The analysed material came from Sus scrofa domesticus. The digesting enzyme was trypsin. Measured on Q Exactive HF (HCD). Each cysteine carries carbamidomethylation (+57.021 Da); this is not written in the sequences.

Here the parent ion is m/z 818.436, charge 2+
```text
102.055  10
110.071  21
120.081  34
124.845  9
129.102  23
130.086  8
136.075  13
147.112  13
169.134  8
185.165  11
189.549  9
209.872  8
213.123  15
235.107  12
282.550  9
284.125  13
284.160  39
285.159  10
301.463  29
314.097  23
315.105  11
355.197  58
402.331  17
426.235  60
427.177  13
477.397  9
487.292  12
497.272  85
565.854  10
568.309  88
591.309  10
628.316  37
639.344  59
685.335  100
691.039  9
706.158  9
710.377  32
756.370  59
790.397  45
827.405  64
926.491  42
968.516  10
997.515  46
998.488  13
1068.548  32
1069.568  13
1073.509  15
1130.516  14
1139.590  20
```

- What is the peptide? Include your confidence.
  (ac)-AVAAAAAAAVAAGPAGGGGGR (fairly confident)

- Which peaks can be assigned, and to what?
  y9 (685.335), b7 (568.309), b6 (497.272), y11 (827.405), b5 (426.235), b8 (639.344), y10 (756.370), b4 (355.197), y13 (997.515), y12 (926.491), b3 (284.160), y8 (628.316), b9 (710.377), y14 (1068.548), y15 (1139.590), b2 (213.123)